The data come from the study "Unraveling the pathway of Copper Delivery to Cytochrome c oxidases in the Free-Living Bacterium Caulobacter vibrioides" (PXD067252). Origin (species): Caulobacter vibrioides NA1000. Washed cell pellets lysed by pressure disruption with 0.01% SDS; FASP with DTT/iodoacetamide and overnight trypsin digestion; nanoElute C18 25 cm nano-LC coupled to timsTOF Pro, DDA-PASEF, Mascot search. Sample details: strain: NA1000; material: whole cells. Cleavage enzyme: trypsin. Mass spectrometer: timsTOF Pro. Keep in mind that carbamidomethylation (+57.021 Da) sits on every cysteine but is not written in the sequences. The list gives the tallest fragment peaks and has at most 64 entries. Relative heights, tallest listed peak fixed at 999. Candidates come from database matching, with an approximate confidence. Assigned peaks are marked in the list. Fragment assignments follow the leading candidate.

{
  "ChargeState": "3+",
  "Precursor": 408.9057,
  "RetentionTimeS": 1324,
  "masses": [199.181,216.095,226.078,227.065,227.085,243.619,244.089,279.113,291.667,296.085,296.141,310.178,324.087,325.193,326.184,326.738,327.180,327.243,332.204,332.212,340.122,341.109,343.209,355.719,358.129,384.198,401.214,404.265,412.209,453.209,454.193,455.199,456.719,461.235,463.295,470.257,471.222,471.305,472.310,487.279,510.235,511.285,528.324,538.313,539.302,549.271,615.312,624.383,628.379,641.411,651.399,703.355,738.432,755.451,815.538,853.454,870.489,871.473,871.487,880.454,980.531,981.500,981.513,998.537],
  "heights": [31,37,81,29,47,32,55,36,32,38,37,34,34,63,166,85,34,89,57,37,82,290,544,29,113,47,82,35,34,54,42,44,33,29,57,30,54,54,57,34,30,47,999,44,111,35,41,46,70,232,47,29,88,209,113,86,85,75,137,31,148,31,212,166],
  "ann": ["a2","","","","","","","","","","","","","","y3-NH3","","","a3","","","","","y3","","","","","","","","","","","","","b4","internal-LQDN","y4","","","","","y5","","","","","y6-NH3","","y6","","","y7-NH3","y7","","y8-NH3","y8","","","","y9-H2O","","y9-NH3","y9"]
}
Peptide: LLQDNLGKPAR
How sure: high, 99%
Elemental formula: C53H93N17O16
Calculated monoisotopic mass: 1223.6986 Da
Precursor mass error: -2.7 ppm
Matched intensity: 55%
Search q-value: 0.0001
Neutral mass: 1223.695 Da
Order not shown by the fragments: P9-R11